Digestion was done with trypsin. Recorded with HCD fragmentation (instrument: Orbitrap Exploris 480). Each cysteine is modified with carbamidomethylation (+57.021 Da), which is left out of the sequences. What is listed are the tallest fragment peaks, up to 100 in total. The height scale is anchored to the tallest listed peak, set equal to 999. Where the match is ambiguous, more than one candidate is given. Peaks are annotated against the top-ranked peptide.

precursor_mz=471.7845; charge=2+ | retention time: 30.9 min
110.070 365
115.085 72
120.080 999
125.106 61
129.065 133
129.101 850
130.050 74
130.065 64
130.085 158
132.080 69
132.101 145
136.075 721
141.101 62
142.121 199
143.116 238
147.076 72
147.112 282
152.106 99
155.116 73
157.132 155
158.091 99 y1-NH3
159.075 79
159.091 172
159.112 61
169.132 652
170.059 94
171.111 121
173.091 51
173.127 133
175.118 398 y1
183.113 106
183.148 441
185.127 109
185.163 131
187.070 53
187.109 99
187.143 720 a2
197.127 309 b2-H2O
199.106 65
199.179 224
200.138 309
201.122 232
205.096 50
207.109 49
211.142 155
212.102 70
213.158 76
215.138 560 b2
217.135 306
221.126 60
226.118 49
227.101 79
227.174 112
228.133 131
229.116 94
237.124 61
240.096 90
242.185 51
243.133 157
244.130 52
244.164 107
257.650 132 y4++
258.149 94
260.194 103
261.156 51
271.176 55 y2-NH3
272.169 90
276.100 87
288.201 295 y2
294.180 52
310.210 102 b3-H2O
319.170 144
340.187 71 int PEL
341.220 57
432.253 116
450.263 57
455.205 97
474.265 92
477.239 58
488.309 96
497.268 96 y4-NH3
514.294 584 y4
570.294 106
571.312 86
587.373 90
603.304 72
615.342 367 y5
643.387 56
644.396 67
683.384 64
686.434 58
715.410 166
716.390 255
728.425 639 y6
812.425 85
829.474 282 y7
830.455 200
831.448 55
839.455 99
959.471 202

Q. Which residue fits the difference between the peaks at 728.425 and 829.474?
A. The gap equals 101.049 and corresponds to threonine (T), which has a residue mass of 101.048.

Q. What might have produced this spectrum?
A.
1) LTLTPELR	0.99